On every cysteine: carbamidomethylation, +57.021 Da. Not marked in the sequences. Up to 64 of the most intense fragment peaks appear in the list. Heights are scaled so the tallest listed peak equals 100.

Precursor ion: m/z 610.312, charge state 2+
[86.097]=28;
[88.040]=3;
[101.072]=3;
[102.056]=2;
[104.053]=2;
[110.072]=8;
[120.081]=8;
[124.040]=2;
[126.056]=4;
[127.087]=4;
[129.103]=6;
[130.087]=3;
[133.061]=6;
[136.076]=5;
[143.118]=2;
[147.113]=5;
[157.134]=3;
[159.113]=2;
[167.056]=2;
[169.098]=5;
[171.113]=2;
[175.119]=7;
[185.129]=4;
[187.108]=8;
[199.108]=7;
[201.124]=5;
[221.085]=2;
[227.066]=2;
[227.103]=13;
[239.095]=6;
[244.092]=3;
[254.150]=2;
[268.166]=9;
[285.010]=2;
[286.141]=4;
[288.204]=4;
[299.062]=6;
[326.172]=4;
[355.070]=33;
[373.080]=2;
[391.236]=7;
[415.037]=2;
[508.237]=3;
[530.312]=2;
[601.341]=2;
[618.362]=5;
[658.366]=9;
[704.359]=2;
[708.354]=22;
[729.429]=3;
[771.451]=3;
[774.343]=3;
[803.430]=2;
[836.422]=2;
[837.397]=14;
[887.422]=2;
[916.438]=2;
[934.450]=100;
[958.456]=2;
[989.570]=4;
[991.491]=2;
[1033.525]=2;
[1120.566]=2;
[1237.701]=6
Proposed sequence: VSVPEVTAMMR (99%)
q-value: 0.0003
Order not shown by the fragments: V1-S2, V6-T7, A8-M10
Assigned peaks:
  934.450 y8
  708.354 y6
  837.397 y7
  227.103 PE internal
  268.166 b3-H2O
  187.108 b2
  175.119 y1
  199.108 PE-CO internal
  169.098 b2-H2O
  201.124 VT internal
  326.172 VPE internal
  508.237 y4
  159.113 a2
  916.438 y8-H2O
  102.056 immonium E
  1033.525 y9
  104.053 immonium M

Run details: In terms of species, the sample is from Enterobacter cloacae. Sample details: strain: ATCC 23355; material: cell lysate; extract: streptavidin enrichment of click-labelled proteins. Cleavage enzyme: trypsin. The mass spectrometer was Q Exactive Plus. Fragment peaks have been charge-reduced to 1+ wherever their charge could be determined.